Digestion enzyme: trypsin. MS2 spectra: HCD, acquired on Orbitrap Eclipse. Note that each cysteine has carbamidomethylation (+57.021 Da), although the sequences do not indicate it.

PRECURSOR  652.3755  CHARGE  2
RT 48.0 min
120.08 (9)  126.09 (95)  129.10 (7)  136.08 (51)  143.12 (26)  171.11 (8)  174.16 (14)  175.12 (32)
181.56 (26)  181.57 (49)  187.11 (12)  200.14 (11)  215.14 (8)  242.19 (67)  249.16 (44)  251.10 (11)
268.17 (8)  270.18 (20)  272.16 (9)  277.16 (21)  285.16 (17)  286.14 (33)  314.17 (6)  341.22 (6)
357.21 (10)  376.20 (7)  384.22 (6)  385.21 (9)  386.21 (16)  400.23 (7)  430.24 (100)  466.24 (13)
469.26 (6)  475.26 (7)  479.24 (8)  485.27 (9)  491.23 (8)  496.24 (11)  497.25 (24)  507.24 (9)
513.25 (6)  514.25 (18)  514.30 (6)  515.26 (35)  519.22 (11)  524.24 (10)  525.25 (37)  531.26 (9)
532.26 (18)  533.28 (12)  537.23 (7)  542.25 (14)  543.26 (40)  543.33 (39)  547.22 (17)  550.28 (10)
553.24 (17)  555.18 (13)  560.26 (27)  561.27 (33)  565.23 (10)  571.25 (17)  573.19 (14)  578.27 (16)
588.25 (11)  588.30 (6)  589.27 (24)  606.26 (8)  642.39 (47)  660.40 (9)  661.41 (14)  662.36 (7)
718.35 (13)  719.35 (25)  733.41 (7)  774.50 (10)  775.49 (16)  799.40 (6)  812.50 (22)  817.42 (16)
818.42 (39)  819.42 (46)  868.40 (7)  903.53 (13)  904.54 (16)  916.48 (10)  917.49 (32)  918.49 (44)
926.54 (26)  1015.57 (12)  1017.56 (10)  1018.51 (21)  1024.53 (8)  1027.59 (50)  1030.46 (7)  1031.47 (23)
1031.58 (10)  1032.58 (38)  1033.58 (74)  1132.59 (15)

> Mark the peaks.
175.12 is y1 +R, 430.24 is y4 +PGT, 543.33 is y5 +I, 642.39 is y6 +V, 812.50 is y7 +K(+42.01), 926.54 is y8 +N, 1027.59 is y9 +T, 514.30 is y9 2+, 277.16 is b2 +YL, 662.36 is b5 +TNK(+42.01), 249.16 is a2, 268.17 is int(IPG), 384.22 is int(NK(+42.01)V), 485.27 is int(TNK(+42.01)V), 126.09 is immonium K(ac)-NH3, 136.08 is immonium Y, 143.12 is immonium K(ac)

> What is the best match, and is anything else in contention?
YLTNK(+42.01)VIPGTR
Estimated probability: 0.99

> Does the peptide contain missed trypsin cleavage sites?
Missed sites: 0.